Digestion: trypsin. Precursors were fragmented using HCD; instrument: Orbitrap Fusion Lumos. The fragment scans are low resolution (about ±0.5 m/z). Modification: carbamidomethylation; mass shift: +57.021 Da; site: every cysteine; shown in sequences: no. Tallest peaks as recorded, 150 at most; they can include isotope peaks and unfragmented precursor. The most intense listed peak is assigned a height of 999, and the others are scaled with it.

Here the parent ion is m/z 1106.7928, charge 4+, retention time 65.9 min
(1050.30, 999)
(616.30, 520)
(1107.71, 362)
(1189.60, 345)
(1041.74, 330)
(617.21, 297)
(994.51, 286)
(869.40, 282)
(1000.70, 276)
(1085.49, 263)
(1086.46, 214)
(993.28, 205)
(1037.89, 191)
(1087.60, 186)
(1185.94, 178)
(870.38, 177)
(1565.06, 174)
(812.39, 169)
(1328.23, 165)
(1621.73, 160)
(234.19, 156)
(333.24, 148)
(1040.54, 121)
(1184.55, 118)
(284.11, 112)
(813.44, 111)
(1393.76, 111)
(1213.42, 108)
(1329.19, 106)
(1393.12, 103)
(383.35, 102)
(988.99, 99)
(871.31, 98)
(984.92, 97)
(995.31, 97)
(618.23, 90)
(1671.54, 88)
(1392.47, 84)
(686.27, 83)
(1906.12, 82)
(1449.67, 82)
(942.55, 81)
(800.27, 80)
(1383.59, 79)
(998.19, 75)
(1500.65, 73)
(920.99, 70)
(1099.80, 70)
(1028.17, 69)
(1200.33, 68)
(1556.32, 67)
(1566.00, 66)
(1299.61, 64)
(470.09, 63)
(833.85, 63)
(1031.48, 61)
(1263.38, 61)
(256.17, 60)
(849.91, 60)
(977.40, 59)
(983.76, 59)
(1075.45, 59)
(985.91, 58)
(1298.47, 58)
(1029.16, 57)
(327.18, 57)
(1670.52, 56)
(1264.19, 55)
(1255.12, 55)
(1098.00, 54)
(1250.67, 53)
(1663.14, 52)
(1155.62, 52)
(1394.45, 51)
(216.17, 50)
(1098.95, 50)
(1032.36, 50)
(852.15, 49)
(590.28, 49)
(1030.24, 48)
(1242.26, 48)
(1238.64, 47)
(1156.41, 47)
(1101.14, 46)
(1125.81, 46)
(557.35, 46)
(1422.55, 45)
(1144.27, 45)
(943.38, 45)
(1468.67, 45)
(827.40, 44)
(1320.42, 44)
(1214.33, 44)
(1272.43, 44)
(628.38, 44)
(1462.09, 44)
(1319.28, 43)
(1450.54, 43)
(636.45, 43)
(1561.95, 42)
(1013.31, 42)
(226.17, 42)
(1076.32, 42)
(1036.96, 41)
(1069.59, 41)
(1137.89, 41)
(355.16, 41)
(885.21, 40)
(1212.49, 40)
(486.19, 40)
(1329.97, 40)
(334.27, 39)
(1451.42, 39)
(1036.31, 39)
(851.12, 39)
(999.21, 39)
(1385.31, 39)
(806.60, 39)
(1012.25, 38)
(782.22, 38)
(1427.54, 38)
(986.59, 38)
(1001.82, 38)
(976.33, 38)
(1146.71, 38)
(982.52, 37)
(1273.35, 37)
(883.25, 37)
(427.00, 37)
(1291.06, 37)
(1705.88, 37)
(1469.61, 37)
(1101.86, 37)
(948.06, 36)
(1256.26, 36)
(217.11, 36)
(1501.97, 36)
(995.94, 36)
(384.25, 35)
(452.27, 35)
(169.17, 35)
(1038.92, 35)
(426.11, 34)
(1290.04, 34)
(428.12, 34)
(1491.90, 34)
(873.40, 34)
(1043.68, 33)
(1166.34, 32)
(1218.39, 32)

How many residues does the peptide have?
It contains 38 residues.

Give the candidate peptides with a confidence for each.
KPYNPILGEIFQCHWTLPNDTEENTELVSEGPVPWVSK, probability 99%

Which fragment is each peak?
b2 = 226.17, y2 = 234.19, y3 = 333.24, b4-NH3 = 486.19, y5 = 616.30, y7 = 812.39, y7 iso1 = 813.44, y8 = 869.40, y8 iso1 = 870.38, b15^2+ = 942.55, b16^2+ = 993.28, b9-H2O = 994.51, b9-H2O iso1 = 995.31, y10 = 1085.49, y10 iso1 = 1086.46, y11 = 1184.55, b30^3+ = 1185.94, b23^2+ = 1392.47, b24^2+ = 1449.67

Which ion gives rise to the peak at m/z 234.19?
The ion at m/z 234.19 is y2, corresponding to the last 2 residues (SK), charge 1+.

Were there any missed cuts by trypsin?
No missed cleavages.

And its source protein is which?
Oxysterol-binding protein-related protein 9 (OSBPL9, Q96SU4, Homo sapiens), residues 452 to 489.